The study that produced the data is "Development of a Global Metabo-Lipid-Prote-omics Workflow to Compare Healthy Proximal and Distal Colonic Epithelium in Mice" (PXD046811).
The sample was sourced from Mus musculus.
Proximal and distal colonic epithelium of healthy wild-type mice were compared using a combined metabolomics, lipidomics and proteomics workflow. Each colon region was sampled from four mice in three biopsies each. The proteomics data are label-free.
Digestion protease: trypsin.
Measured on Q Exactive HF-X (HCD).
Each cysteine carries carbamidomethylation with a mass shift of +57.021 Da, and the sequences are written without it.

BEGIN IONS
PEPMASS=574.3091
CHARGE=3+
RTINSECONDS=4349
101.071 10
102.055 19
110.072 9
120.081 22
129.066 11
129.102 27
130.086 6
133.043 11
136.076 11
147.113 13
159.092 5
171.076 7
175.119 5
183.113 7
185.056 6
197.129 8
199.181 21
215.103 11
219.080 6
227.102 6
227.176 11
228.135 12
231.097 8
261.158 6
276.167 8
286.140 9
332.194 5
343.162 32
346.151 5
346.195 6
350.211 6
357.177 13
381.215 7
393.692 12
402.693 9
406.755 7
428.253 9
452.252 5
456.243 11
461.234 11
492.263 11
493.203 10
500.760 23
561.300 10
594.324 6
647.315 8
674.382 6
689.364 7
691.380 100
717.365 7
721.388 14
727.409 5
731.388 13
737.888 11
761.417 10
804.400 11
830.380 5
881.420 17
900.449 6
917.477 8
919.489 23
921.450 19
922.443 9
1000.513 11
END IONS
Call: KKQQDVLCFLEANK
Confidence: 0.99
Next best: nothing close
PTMs: only the fixed ones | Molecular formula: C75H125N21O23S | Calculated mass: 1719.8978 Da | Mass error: +4.5 ppm | Explained intensity: 26% | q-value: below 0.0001 | Species: Mus musculus | Measured neutral mass: 1719.905 Da
Assigned peaks: 101.071: immonium Q, 102.055: immonium E, 120.081: immonium F, 129.102: b(2)²⁺, 130.086: y(1)-NH3, 133.043: immonium C(cam), 147.113: y(1), 261.158: y(2), 332.194: y(3), 461.234: y(4), 500.760: b(8)²⁺, 721.388: y(6), 727.409: b(6), 881.420: y(7), 1000.513: b(8)
Likely also present: GAVDIPAAASFK [z=2] - 129.066: b(2), 228.135: b(3), 343.162: b(4), 381.215: y(3), 452.252: y(4), 456.243: b(5), 594.324: y(6), 691.380: y(7), 919.489: y(9)